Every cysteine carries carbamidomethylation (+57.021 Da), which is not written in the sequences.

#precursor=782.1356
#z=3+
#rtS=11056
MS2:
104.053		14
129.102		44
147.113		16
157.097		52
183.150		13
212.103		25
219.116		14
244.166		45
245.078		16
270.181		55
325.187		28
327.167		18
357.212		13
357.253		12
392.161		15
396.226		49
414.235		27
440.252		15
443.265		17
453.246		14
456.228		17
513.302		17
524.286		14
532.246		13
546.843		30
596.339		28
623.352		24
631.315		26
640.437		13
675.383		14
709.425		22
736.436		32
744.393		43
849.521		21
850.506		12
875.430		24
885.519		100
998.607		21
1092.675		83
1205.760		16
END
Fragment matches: 129.102 = a1, 147.113 = y1, 157.097 = b1, 212.103 = int PN, 244.166 = y2, 270.181 = b2, 325.187 = int LPN, 357.212 = b3, 357.253 = y3, 396.226 = b4-18, 414.235 = b4, 453.246 = int PNIQ, 513.302 = b5, 524.286 = int PNIQA, 546.843 = y10^2+, 596.339 = b6-18, 623.352 = int PNIQAV, 640.437 = y6, 709.425 = b7-18, 1092.675 = y10, 1205.760 = y11
Possible peptides:
1. [Carbamyl]-LLSGVTIAQGGVLPNIQAVLLPK - 90%
Chemical formula: C107H186N28O30
Theoretical neutral mass: 2343.3890 Da
Precursor mass error: -1.7 ppm
Intensity explained: 59%
Bonds covered: 11 of 22
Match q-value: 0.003
Observed mass: 2343.385 Da
Residues whose order the peaks leave open: T6-V12, P14-Q17, A18-L20

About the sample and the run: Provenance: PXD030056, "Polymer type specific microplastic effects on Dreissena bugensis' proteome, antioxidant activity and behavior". Sample origin: Dreissena rostriformis bugensis. Recorded for this sample: material: digestive gland. For digestion, trypsin was used. For these measurements the instrument was Q Exactive HF-X.